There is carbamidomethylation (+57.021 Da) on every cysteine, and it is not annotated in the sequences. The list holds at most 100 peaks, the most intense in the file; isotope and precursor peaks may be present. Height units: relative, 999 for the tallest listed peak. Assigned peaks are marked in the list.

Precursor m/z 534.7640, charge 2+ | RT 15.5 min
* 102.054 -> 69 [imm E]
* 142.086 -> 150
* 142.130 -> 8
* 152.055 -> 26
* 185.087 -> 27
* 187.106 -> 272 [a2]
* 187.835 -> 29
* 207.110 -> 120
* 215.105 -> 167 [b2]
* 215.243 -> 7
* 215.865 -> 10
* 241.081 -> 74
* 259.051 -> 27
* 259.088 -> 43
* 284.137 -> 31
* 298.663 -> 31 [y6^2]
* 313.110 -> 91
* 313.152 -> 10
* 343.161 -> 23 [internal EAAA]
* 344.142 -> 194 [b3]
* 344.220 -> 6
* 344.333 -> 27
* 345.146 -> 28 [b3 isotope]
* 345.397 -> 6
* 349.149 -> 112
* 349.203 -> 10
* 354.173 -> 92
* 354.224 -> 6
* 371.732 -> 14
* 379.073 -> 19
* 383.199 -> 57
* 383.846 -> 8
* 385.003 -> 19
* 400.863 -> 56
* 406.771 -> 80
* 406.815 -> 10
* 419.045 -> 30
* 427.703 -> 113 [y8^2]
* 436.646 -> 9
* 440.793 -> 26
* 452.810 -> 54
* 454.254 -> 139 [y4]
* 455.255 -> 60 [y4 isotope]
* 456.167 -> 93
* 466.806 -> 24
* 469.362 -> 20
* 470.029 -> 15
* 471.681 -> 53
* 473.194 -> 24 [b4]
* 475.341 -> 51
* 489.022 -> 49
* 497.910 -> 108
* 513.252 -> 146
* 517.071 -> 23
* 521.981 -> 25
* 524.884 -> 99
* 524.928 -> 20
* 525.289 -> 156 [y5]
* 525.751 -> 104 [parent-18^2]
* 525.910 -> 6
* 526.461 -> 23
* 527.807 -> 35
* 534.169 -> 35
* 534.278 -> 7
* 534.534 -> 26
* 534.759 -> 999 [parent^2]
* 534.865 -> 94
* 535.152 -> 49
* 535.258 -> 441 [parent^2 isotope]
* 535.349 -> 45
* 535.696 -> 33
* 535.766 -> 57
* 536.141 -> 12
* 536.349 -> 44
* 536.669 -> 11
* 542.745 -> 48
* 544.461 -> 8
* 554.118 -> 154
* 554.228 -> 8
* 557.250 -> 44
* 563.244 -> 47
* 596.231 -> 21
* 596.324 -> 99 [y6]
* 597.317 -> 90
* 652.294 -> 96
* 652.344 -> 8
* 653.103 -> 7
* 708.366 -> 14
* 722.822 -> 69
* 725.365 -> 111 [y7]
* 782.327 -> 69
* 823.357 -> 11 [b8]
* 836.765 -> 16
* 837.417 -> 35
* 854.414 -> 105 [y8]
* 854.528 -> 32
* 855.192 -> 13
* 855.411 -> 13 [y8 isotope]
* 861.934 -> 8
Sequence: DVEEAAAHAR (0.90)
Modifications: none
Calculated mass: 1067.4996 Da
Precursor mass error: +13.0 ppm
Intensity explained: 49%
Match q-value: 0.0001
Protein match: Isoleucine--tRNA ligase (ileS, M0J5W5)
Species: Haloferax mediterranei

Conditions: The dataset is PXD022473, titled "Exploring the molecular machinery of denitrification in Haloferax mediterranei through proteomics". Sampled organism(s): Haloferax mediterranei ATCC 33500. Experimental condition: strain: R-4 (ATCC 33500); material: membrane fraction (detergent micelles); genotype: wild type; treatment: anaerobic with 50 mM nitrate (denitrifying); time: 6 days anaerobic incubation; medium: 20% salt water with 0.5% yeast extract; extract: Triton X-100 solubilised membrane proteins; method: reversed-phase peptide LC, positive ESI QTOF, Auto MS/MS. Protease used: trypsin. Fragmentation by CID.